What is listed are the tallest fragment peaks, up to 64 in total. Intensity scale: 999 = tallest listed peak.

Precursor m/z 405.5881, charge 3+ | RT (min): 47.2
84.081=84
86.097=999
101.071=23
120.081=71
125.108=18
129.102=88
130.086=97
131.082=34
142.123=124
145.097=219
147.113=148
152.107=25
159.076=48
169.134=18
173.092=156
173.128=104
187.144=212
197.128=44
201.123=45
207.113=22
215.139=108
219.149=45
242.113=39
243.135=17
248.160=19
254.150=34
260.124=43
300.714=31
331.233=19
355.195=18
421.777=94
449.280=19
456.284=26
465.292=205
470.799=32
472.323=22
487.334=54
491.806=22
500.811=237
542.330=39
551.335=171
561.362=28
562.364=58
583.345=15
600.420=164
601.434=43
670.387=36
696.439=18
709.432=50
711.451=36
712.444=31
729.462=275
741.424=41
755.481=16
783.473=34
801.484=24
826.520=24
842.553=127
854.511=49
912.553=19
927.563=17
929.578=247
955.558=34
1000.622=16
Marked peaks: immonium K-17 at 84.081 | immonium L/I at 86.097 | y(1)-18 at 129.102 | y(1)-17 at 130.086 | AS-28 internal at 131.082 | TA-28 internal at 145.097 | y(1) at 147.113 | AS internal at 159.076 | TA internal at 173.092 | SL-28 internal at 173.128 | a(2) at 187.144 | b(2)-18 at 197.128 | SL internal at 201.123 | b(2) at 215.139 | TAS-18 internal at 242.113 | LE internal at 243.135 | TAS internal at 260.124 | y(5)^2 at 300.714 | y(3) at 331.233 | b(4)-18 at 355.195 | y(7)^2 at 421.777 | y(8)-18^2 at 456.284 | y(8)^2 at 465.292 | y(4) at 487.334 | y(9)-18^2 at 491.806 | y(9)^2 at 500.811 | y(10)-18^2 at 542.330 | y(10)^2 at 551.335 | y(5) at 600.420 | y(6)-18 at 711.451 | y(6) at 729.462 | y(7) at 842.553 | y(8)-17 at 912.553 | a(9) at 927.563 | y(8) at 929.578 | b(9) at 955.558 | y(9) at 1000.622
Hits:
* ITASLEIRAIK, 0.99
Mods: none
Formula: C54H99N15O16
Mass error: +2.5 ppm
Share of listed intensity explained: 82%
Protein match: Zinc finger protein 800 (ZNF800, Q2TB10)
Protein's organism: Homo sapiens
Observed mass: 1213.742 Da
Residues the ladder does not order: none

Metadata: The sample was taken from Homo sapiens. Sample conditions: strain: U2OS; treatment: untreated; time: 0 h; extract: His10-SUMO-2 conjugate purification (denaturing). The digesting enzyme was trypsin. The data were collected using HCD fragmentation.